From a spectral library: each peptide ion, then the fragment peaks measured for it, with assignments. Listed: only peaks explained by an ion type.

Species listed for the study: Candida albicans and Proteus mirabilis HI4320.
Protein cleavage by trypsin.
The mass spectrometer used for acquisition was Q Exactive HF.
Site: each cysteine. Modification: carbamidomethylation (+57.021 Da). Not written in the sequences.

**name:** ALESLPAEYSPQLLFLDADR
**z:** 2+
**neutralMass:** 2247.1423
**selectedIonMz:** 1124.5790
peak_mz,INTENSITY,Ion
120.081,9.8,imm(F)
136.076,22.9,imm(Y)
141.102,19.3,PA-CO internal
157.133,90.9,a2
169.097,40.6,PA internal
175.119,57.1,y1
185.128,100.0,b2
199.071,31.1,ES-H2O internal
201.124,14.8,SL internal
215.139,8.7,LE-CO internal
217.083,13.7,ES internal
226.119,13.2,PQ internal
243.135,17.3,LE internal
298.140,58.6,PAE internal
298.175,8.6,SLP internal
312.155,48.4,LES-H2O internal
314.171,20.8,b3
330.167,14.8,LES internal
339.203,12.5,PQL internal
361.183,78.6,y3
383.192,64.0,b4-H2O
401.203,35.4,b4
461.206,17.4,PAEY internal
476.210,22.4,y4
548.232,12.4,PAEYS internal
589.295,12.7,y5
736.357,29.5,y6
849.447,18.1,y7
962.528,16.1,y8
1187.646,55.7,y10
1274.681,31.0,y11
1437.748,29.3,y12
1734.868,90.1,y15
END
Confidence: 0.99

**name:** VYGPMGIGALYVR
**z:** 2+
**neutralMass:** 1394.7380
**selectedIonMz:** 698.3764
peak_mz,INTENSITY,Ion
127.087,18.5,GP-CO internal
136.076,100.0,imm(Y)
155.082,28.6,GP internal
175.119,32.5,y1
235.144,44.2,a2
437.247,15.0,y3
678.391,63.8,y6
791.488,21.2,y7
848.498,66.8,y8
979.529,18.0,y9
1133.616,25.0,y11
END
Confidence: 0.99

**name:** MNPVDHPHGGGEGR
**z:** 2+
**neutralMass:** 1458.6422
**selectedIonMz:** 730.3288
peak_mz,INTENSITY,Ion
175.119,11.7,y1
215.114,5.3,y2-NH3
225.098,12.8,DH-CO internal
229.065,7.4,b2-NH3
232.141,27.7,y2
235.119,16.5,HP internal
246.091,39.0,b2
253.093,10.7,DH internal
312.155,35.2,PVD internal
343.143,9.2,b3
449.214,14.2,PVDH internal
475.226,6.9,y5
532.248,26.5,y6
669.307,22.9,y7
766.358,100.0,y8
903.423,36.9,y9
1018.445,15.9,y10
END
Confidence: 0.99

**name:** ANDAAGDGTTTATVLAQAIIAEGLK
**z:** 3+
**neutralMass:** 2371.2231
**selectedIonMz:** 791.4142
peak_mz,INTENSITY,Ion
129.102,35.1,y1-H2O
130.086,18.8,y1-NH3
147.113,40.5,y1
157.134,34.6,LA-CO internal
158.093,13.5,a2
169.061,18.3,b2-NH3
173.128,14.9,TV-CO internal
185.128,28.3,LA internal
186.087,58.8,b2
187.071,17.6,DA internal
200.102,50.0,AQ internal
201.123,13.7,TV internal
213.160,14.3,VL internal
230.077,24.7,ND internal
258.108,33.2,DAA internal
260.197,17.3,y2
271.140,30.6,AQA internal
284.088,33.3,b3-NH3
298.211,17.2,AII internal
301.114,100.0,b3
313.187,33.2,LAQ internal
317.217,72.3,y3
355.124,26.1,b4-NH3
371.193,22.5,IAEG internal
372.152,47.7,b4
384.225,35.5,LAQA internal
426.159,17.2,b5-NH3
428.249,15.2,y4-H2O
443.188,27.6,b5
446.260,48.4,y4
517.297,98.3,y5
630.386,78.3,y6
743.466,74.7,y7
814.506,80.8,y8
925.536,20.8,y9-NH3
942.555,35.3,y9
1013.599,71.2,y10
1126.674,30.2,y11
1129.471,26.5,b13-H2O
1130.456,16.5,b13-NH3
END
Confidence: 0.99